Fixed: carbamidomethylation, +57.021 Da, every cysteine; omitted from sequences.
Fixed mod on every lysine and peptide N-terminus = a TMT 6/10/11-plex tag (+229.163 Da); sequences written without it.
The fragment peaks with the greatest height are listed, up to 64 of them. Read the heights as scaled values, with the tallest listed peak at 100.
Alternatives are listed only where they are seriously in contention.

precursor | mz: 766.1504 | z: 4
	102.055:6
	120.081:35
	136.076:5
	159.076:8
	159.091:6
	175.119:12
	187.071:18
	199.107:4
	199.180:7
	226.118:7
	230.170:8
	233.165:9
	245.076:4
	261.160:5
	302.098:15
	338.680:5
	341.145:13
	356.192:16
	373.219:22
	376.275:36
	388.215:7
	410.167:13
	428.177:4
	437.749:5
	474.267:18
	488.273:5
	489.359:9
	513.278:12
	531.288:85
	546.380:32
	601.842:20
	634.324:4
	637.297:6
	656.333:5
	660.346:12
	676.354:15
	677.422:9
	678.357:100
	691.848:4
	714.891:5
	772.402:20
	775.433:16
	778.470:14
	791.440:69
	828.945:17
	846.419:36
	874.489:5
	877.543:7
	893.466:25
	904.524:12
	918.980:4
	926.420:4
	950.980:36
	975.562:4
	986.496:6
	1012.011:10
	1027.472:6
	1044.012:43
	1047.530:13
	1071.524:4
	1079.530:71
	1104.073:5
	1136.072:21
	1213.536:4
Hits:
* LM(+15.99)ADVVTARPEDLEDADAIIFGTPTR, 0.99
Mods: oxidation on M2
Elemental formula: C130[13C]4H218N33[15N]O45S
Precursor mass error: +2.8 ppm
Bonds covered: 17 of 25
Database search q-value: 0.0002
Order not shown by the fragments: L1-D4, T7-R9, P10-E11, P24-T25
What each peak is: 102.055 [imm. E]; 120.081 [imm. F]; 159.076 [internal GT]; 175.119 [y1]; 187.071 [internal AD]; 199.107 [internal TP]; 230.170 [intact tag]; 233.165 [internal IF-28]; 245.076 [internal ED]; 261.160 [internal IF]; 302.098 [internal DAD]; 356.192 [y3-17]; 373.219 [y3]; 474.267 [y4]; 513.278 [y5-18]; 531.288 [y5]; 601.842 [b9^2+]; 660.346 [y6-18]; 676.354 [b4]; 678.357 [y6]; 714.891 [b11^2+]; 772.402 [b12^2+]; 791.440 [y7]; 828.945 [b13^2+]; 874.489 [b6]; 893.466 [b14^2+]; 904.524 [y8]; 950.980 [b15^2+]; 975.562 [y9]; 986.496 [b16^2+]; 1044.012 [b17^2+]; 1079.530 [b18^2+]; 1136.072 [b19^2+]

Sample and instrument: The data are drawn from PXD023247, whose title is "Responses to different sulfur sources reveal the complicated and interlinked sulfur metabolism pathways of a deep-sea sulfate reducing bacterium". Sampled organism(s): Oceanidesulfovibrio marinus. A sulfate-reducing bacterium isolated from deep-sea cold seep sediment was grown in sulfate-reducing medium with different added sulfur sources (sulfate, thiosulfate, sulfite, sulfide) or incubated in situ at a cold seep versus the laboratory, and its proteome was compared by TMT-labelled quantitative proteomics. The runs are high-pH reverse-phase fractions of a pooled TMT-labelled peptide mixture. Experimental condition: run type: fraction series; strain: CS1; material: cells. Proteins were subjected to digestion with trypsin. Fragment spectra were generated by HCD and measured on Q Exactive Plus.